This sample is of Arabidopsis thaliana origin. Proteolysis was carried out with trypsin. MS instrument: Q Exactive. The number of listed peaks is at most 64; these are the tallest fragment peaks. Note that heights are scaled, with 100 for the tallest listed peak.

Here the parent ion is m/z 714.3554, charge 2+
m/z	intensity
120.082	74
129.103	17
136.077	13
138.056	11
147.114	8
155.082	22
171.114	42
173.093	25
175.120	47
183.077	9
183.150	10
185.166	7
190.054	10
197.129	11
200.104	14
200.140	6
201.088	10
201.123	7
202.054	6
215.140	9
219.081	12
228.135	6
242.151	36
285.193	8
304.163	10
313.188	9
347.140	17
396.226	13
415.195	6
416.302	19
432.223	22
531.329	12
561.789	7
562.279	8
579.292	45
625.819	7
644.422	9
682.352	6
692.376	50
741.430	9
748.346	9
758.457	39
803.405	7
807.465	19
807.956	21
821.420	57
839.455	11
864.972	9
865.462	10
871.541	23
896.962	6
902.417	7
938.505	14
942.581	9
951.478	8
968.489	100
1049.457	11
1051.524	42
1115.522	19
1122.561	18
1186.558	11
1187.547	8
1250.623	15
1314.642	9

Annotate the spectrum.
175.120 -> y(1), 304.163 -> y(2), 432.223 -> y(3), 579.292 -> y(4), 692.376 -> y(5), 821.420 -> y(6), 968.489 -> y(7), 1115.522 -> y(8), 1186.558 -> y(9), 171.114 -> b(2), 242.151 -> b(3), 313.188 -> b(4), 415.195 -> y(3)-NH3, 803.405 -> y(6)-H2O, 1051.524 -> y(8)-CH4SO, 1122.561 -> y(9)-CH4SO, 1250.623 -> y(11)-CH4SO, 396.226 -> b(5)-CH4SO, 285.193 -> a(4), 200.104 -> internal GAA, 219.081 -> internal AM[Oxidation], 347.140 -> internal GAAM[Oxidation], 120.082 -> imm(F)

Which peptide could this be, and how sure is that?
IGAAM[Oxidation]FELFQER - 99%

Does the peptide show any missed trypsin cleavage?
The peptide contains none.

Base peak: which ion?
Identity of m/z 968.489: y(7) - the last 7 residues (FELFQER), charge 1+.